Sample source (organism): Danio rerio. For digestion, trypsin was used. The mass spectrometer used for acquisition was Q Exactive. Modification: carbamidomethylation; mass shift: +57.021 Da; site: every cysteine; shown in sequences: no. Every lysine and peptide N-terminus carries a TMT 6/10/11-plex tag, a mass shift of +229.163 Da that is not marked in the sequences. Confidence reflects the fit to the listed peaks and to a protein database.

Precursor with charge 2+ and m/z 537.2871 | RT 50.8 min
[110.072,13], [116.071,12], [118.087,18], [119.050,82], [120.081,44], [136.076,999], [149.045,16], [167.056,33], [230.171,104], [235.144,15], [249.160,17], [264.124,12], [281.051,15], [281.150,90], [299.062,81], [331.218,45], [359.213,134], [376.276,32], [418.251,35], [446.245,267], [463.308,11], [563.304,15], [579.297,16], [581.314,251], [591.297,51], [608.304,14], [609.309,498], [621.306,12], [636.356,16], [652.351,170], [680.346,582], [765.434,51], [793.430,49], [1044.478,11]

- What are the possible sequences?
  ESYAIYV (confident)

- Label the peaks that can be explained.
  118.087,y1
136.076,imm Y
230.171,cleaved tag
281.150,y2
331.218,a1
359.213,b1
418.251,a2
446.245,b2
581.314,a3
591.297,b3-H2O
609.309,b3
652.351,a4
680.346,b4
765.434,a5
793.430,b5

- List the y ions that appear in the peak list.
  y1 and y2.